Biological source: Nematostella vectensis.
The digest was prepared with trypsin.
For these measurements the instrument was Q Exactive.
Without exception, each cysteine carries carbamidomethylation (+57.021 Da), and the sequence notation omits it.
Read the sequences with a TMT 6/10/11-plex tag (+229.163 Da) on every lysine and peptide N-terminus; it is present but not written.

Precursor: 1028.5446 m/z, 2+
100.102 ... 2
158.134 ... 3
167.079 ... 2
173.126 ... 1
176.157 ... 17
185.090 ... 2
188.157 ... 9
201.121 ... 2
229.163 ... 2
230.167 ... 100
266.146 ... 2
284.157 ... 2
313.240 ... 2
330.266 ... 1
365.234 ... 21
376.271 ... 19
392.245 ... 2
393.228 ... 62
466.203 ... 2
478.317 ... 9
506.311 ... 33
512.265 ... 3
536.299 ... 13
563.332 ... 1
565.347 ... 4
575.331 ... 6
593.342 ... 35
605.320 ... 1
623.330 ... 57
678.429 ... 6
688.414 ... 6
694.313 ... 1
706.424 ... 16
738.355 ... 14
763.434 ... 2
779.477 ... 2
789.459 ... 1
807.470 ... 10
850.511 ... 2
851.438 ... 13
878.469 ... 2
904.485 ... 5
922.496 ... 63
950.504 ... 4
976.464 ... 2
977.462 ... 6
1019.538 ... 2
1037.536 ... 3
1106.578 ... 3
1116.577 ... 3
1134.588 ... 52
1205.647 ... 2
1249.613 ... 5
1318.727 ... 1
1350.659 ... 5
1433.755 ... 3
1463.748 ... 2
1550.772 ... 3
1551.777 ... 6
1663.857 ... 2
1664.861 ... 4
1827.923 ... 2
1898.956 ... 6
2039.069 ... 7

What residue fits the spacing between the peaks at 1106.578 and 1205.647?
The match is valine (V): gap 99.069, residue mass 99.068.

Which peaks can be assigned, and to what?
internal-PS-H2O: 167.079
internal-LS-CO: 173.126
internal-PS: 185.090
internal-LS: 201.121
whole tag: 230.167
internal-PSV-H2O: 266.146
internal-PSV: 284.157
a1: 365.234
y1: 376.271
b1: 393.228
a2: 478.317
b2: 506.311
internal-PSVLD: 512.265
y2: 536.299
a3: 565.347
b3-H2O: 575.331
b3: 593.342
y3-H2O: 605.320
y3: 623.330
a4: 678.429
b4-H2O: 688.414
b4: 706.424
y4: 738.355
a5: 779.477
b5-H2O: 789.459
b5: 807.470
y5: 851.438
b6-H2O: 904.485
b6: 922.496
y6: 950.504
precursor-H2O²⁺: 1019.538
y7: 1037.536
b8: 1106.578
y8-H2O: 1116.577
y8: 1134.588
b9: 1205.647
y9: 1249.613
b10: 1318.727
y10: 1350.659
b11: 1433.755
y11: 1463.748
y12: 1550.772
y13: 1663.857

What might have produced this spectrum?
* YLSLTDPSVLDSCK, probable

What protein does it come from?
Histidine kinase/HSP90-like ATPase domain-containing protein (NEMVEDRAFT_v1g178640, A7RJ66), residues 60 to 73; number of other genes with the same peptide: 1.

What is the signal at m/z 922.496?
Identity of m/z 922.496: b6 - the first 6 residues (YLSLTD), charge 1+.